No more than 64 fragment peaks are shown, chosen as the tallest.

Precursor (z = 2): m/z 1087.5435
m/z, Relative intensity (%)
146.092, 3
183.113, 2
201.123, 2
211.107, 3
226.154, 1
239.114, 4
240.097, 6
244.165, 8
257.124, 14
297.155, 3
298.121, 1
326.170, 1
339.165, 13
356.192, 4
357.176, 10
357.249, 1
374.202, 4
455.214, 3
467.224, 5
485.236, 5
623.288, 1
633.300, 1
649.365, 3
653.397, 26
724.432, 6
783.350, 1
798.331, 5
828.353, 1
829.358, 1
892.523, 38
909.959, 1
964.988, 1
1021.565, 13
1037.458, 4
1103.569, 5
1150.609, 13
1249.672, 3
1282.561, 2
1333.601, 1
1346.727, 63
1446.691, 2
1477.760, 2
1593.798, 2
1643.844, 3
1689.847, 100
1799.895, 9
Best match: EVQQPS(+27.99)MPVEEPAAPAQLPK
Posterior probability: 85%
Could also be: other [15%]
Chemical formula: C95H152N24O32S | Mass error: -0.0 ppm | Matched intensity: 87% | Bond coverage: 12 of 19 | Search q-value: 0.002 | Protein match: Hematopoietic lineage cell-specific protein (Hcls1, P49710) | Protein positions: 277-296 | Observed mass: 2173.072 Da | Residues the ladder does not order: E1-Q3, P5-S6, P12-A13, P15-Q17, P19-K20
What each peak is:
201.12  a2
211.11  b2-H2O
226.15  y2-H2O
244.17  y2
257.12  internal-QQ
297.16  internal-PAQ
326.17  internal-PVE
339.17  b3-H2O
356.19  internal-VQQ
357.18  b3
357.25  y3
455.21  internal-PVEE
467.22  b4-H2O
485.24  b4
653.40  y6
724.43  y7
828.35  b7
892.52  y9
1021.57  y10
1150.61  y11
1249.67  y12
1282.56  b11
1346.73  y13
1477.76  y14
1689.85  y16
1799.90  y17-H2O

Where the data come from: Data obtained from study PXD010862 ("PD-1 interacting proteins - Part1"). Species sampled: Mus musculus. Protein digestion was performed with trypsin. Instrument for these spectra: Orbitrap Fusion Lumos. Multiply charged fragments may be listed at their singly charged m/z, since the data were charge-deconvoluted.